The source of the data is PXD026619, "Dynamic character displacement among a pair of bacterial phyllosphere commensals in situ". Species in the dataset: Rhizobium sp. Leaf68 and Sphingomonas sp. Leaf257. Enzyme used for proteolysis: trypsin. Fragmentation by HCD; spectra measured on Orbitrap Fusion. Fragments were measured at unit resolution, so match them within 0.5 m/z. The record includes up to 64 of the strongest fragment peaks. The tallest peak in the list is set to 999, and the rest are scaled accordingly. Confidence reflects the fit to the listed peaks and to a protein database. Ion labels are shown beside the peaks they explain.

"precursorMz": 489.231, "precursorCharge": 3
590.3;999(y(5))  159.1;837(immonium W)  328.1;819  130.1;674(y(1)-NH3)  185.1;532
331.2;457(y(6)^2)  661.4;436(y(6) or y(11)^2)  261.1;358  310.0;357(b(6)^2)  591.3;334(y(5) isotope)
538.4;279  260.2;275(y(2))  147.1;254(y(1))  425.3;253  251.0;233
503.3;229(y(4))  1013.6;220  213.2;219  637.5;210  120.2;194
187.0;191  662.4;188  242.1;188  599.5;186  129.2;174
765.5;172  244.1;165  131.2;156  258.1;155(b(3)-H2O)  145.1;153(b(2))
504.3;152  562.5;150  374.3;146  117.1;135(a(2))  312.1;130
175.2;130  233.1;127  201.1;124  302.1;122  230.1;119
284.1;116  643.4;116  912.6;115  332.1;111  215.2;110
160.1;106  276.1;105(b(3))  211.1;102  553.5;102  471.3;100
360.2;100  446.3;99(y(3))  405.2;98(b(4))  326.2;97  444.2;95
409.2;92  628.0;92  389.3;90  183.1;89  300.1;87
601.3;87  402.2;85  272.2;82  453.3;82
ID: GSMEVDWASGWIK (0.99)
Modifications: none; Molecular formula: C66H96N16O20S; Monoisotopic mass: 1464.6708 Da; Share of listed intensity explained: 41%; Bond coverage: 10 of 12; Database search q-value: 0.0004; Order taken from the database: G1-S2, V5-D6